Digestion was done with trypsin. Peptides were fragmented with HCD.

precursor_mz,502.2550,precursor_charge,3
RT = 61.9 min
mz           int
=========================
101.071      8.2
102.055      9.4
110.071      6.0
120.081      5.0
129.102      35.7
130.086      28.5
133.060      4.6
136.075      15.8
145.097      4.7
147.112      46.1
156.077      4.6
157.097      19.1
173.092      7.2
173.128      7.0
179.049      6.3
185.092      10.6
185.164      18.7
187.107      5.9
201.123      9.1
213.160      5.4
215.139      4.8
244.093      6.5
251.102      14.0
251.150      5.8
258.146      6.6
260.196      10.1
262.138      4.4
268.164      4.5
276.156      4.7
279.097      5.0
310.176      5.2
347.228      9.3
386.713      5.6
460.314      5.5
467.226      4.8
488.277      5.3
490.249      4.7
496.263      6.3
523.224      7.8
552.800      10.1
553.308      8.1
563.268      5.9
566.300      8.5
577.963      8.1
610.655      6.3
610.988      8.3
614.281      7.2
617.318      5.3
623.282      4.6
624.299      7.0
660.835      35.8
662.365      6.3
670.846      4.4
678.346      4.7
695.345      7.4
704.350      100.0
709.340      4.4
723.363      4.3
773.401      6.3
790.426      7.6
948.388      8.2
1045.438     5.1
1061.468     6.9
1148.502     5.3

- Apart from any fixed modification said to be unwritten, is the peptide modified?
  No modifications to list.

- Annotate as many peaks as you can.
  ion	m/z
y1 +K	147.112
y2 +L	260.196
y3 +S	347.228
y4 +I	460.314
y8++	488.277
y9++ +E	552.800
y10++ +E	617.318
y11++ +S	660.835
y12++ +S	704.350
b2 +PS	185.092
b9	1045.438
b9++	523.224
b11++ +IS	623.282
y1-H2O	129.102
y1-NH3	130.086
y12-H2O++	695.345
b11-H2O++	614.281
a2	157.097
int IS-CO	173.128
int IS	201.123
imm(E)	102.055

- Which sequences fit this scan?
  PSSEERETEISLK
Confidence: near certain

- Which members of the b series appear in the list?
  b2, b9 and b11.

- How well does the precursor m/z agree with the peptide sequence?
  Calc. m/z 502.2545, error +1.0 ppm.